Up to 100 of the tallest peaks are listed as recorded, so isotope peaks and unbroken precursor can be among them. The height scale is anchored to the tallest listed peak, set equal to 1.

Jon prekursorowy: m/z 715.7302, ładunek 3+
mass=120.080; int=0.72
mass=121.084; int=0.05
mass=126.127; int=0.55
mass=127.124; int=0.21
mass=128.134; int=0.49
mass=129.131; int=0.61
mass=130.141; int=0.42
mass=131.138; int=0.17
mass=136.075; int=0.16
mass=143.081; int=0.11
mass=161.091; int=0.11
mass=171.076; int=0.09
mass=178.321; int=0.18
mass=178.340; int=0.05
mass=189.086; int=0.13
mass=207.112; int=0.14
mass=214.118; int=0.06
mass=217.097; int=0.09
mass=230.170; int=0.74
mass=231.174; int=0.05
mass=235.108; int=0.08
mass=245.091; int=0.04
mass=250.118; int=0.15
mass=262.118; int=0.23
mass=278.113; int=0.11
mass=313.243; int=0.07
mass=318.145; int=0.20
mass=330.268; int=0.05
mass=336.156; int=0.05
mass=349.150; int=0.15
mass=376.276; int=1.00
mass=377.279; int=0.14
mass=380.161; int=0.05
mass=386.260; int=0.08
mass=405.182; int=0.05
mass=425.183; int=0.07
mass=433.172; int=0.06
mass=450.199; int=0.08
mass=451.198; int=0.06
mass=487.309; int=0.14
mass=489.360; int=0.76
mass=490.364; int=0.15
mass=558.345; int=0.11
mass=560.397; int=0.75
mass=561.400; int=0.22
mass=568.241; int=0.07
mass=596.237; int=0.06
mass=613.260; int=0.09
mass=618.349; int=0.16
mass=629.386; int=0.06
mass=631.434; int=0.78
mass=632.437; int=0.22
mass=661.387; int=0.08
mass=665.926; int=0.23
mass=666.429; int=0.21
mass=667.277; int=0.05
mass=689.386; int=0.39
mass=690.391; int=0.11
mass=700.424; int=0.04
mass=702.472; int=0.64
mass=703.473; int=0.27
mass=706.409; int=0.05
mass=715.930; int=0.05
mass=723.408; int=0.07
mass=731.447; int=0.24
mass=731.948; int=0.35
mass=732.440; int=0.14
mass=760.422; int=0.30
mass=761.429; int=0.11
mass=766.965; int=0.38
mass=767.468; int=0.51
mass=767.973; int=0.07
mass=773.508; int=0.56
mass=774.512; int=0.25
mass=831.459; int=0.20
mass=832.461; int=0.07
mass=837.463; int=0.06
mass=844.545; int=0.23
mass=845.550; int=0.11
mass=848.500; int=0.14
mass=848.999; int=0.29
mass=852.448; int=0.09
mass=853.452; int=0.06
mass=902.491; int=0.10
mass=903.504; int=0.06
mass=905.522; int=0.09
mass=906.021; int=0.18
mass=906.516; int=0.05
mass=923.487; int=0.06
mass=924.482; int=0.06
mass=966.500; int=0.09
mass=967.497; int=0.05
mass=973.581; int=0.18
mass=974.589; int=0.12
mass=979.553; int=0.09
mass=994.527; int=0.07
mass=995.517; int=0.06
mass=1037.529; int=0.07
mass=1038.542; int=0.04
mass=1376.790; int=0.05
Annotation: 120.080 -> immonium F, 121.084 -> immonium F isotope, 126.127 -> reporter, 127.124 -> reporter, 128.134 -> reporter, 129.131 -> reporter, 130.141 -> reporter, 131.138 -> reporter, 136.075 -> immonium Y, 143.081 -> internal AA, 161.091 -> a2+, 171.076 -> b2-H2O+, 189.086 -> b2+, 207.112 -> internal SF-CO, 214.118 -> internal AAA, 217.097 -> internal SF-H2O, 230.170 -> whole tag, 231.174 -> whole tag isotope, 235.108 -> internal SF, 250.118 -> internal NY-CO, 262.118 -> internal FN, 278.113 -> internal NY, 318.145 -> b3-H2O+, 336.156 -> b3+, 349.150 -> internal SFN, 376.276 -> y1+, 377.279 -> y1+ isotope, 425.183 -> internal FNY, 433.172 -> b4-NH3+, 450.199 -> b4+, 487.309 -> internal K(tmt)E, 489.360 -> y2+, 490.364 -> y2+ isotope, 558.345 -> internal K(tmt)EA, 560.397 -> y3+, 561.400 -> y3+ isotope, 596.237 -> b5-NH3+, 613.260 -> b5+, 618.349 -> internal MK(tmt)E, 629.386 -> internal K(tmt)EAA, 631.434 -> y4+, 632.437 -> y4+ isotope, 665.926 -> y9++, 666.429 -> y9++ isotope, 667.277 -> b6-NH3+, 689.386 -> internal AMK(tmt)E, 690.391 -> internal AMK(tmt)E isotope, 702.472 -> y5+, 703.473 -> y5+ isotope, 723.408 -> internal YAMK(tmt), 731.447 -> y10++, 731.948 -> y10++ isotope, 766.965 -> y11++, 767.468 -> y11++ isotope, 767.973 -> y11++ 2nd isotope, 773.508 -> y6+, 774.512 -> y6+ isotope, 844.545 -> y7+, 845.550 -> y7+ isotope, 848.500 -> y12++, 848.999 -> y12++ isotope, 905.522 -> y13++, 906.021 -> y13++ isotope, 906.516 -> y13++ 2nd isotope, 973.581 -> y8+, 974.589 -> y8+ isotope
Suggested sequence: TSFNYAMK(tmt)EAAAAALK(tmt)
Confidence in the match: confident
PTMs: a TMT 6/10/11-plex tag on K8 and a TMT 6/10/11-plex tag on K16
Molecular formula: C91[13C]8H159N21[15N]2O27S
Monoisotopic mass: 2144.1706 Da
Precursor error: -0.8 ppm
Cleavages seen: 14 of 15
Taxon: Homo sapiens

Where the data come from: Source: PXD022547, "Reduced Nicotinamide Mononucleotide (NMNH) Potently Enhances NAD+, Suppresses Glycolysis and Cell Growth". Species of origin: Homo sapiens. Recorded for this sample: material: cultured cells. Digested with trypsin. Instrument and fragmentation method: Orbitrap Fusion Lumos, HCD.